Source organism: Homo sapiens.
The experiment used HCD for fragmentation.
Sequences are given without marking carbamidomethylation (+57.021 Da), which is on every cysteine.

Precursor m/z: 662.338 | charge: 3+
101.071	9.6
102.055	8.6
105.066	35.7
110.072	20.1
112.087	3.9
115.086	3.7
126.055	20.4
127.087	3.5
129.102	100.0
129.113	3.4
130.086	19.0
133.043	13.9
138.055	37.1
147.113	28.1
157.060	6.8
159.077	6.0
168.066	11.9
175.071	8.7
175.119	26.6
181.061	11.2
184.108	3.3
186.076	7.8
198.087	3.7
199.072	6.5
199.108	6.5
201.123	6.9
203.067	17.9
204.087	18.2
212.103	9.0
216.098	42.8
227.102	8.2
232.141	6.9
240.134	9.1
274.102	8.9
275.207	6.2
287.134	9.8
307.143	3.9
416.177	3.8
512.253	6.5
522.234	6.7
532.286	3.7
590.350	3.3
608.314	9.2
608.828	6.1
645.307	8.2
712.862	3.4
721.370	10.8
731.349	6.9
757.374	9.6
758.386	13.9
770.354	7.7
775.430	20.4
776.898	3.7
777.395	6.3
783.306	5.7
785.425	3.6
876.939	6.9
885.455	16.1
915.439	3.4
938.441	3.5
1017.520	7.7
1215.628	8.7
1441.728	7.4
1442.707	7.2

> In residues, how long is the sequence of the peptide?
It contains 18 residues.

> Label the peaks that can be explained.
101.071,immonium Q
102.055,immonium E
129.102,y1-H2O+
130.086,y1-NH3+
147.113,y1+
198.087,b2-H2O+
199.072,b2-NH3+
216.098,b2+
275.207,y2+
287.134,b3+
416.177,b4+
590.350,y5+
608.314,y11++
712.862,y13-NH3++
721.370,y13++
775.430,y7+
776.898,y14-NH3++
777.395,y14-NH3++ isotope
785.425,y14++
876.939,y16-NH3++
885.455,y16++
1017.520,y9+
1215.628,y11+
1441.728,y13+

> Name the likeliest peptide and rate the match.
{"SQAEKPEPTNQGQDSLKK": "very high, 99%"}

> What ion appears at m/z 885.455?
Peak at m/z 885.455, assigned y16++: the last 16 residues (AEKPEPTNQGQDSLKK), charge 2+.

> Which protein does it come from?
Membrane-spanning 4-domains subfamily A member 6A (MS4A6A, Q9H2W1), residues 22 to 39; the same sequence is also encoded elsewhere (other genes: 1).